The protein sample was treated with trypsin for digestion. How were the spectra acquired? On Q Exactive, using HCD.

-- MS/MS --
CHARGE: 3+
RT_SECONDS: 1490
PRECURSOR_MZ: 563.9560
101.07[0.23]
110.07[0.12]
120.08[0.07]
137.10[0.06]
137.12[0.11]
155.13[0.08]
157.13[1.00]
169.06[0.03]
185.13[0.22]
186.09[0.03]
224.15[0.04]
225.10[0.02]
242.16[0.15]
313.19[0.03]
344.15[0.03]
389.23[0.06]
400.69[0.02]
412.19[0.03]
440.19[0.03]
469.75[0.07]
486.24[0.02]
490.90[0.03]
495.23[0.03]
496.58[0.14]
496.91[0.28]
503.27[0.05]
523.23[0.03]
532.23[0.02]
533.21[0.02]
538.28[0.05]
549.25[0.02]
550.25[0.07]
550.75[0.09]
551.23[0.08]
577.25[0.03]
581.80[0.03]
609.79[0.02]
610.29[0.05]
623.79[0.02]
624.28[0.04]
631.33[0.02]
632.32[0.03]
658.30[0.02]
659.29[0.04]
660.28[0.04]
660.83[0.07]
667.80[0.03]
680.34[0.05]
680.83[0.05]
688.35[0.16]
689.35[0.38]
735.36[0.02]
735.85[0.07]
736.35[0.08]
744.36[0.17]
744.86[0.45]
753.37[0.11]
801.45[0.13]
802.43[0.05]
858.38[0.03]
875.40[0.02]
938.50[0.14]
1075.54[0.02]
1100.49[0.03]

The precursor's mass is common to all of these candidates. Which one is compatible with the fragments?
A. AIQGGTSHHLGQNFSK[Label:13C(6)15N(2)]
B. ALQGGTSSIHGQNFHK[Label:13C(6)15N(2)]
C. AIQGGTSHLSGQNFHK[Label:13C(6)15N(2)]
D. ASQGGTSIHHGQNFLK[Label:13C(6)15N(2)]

Selected: A, AIQGGTSHHLGQNFSK[Label:13C(6)15N(2)]. Ion matches (b and y): 16 for A, 10 for B, 12 for C and 2 for D.

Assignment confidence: 0.99
Ion assignments: imm. Q (101.07), imm. H (110.07), imm. F (120.08), y1-18 (137.12), y1 (155.13), a2 (157.13), b2 (185.13), QG internal (186.09), y2-18 (224.15), SH internal (225.10), y2 (242.16), b3 (313.19), y3 (389.23), y8(2+) (469.75), y4 (503.27), y9(2+) (538.28), y10(2+) (581.80), y5 (631.33), y11(2+) (632.32), y12(2+) (660.83), y13-18(2+) (680.34), y13-17(2+) (680.83), y6 (688.35), y13(2+) (689.35), y14-18(2+) (744.36), y14-17(2+) (744.86), y14(2+) (753.37), y8 (938.50)